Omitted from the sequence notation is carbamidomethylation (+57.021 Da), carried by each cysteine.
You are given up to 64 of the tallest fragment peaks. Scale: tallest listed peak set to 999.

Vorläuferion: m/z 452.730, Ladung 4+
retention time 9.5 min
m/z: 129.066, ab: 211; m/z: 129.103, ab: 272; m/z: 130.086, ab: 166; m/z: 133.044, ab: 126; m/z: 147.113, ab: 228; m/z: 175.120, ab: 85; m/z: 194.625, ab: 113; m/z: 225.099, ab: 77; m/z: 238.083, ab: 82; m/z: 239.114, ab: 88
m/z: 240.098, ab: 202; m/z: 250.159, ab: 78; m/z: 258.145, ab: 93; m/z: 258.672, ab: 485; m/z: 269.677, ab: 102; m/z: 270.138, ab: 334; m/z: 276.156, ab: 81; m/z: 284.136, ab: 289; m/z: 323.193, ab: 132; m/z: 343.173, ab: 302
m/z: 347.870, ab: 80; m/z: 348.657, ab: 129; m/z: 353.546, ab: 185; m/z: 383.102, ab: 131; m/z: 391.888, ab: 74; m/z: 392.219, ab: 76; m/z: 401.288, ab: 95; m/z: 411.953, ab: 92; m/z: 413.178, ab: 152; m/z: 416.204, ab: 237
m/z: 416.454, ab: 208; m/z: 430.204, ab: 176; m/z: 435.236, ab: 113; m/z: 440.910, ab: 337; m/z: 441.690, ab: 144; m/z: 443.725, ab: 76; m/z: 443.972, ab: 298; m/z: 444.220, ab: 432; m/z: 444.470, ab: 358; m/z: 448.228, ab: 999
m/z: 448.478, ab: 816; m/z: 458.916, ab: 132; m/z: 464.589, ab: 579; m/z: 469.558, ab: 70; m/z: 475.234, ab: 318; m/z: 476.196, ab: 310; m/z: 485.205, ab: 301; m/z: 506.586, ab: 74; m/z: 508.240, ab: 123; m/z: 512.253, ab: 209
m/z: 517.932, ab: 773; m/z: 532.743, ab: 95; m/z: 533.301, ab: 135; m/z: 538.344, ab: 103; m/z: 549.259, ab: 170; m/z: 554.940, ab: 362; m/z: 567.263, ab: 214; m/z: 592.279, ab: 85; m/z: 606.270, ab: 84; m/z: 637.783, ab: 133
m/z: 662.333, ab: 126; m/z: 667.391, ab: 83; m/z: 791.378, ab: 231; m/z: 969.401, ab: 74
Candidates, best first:
#1 QQCAFDRKEEGRRK | 99%
Monoisotopic mass: 1806.8907 Da; Matched intensity: 45%; Protein: Protein FAM76B (FAM76B, Q5HYJ3); Observed mass: 1806.891 Da; Order taken from the database: R7-E9, G11-R13
Fragment annotation:
y1 +K: 147.113
y4^2 +GRR: 258.672
y5^2 +E: 323.193
y8^3 +RKE: 353.546
y9^3 +D: 391.888
y10^3 +F: 440.910
y11^3 +A: 464.589
y12^3 +C: 517.932
y1-18: 129.103
y1-17: 130.086
y4-17^2: 250.159
b2-18: 239.114
b2-17: 240.098
b10-18^2: 637.783
p-18^4: 448.228
p-17^4: 448.478
internal EGR: 343.173
immonium C(cam): 133.044
y9^3 13C: 392.219

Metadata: Origin (species): Homo sapiens. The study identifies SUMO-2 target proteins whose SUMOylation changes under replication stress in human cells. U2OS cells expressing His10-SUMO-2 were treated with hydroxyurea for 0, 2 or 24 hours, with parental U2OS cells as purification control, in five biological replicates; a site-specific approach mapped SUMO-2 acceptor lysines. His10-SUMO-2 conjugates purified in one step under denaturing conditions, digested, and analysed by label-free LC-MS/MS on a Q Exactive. Sample conditions: strain: U2OS; treatment: hydroxyurea; time: 2 h; extract: His10-SUMO-2 conjugate purification (denaturing). The proteins underwent trypsin digestion. The method of fragmentation was HCD.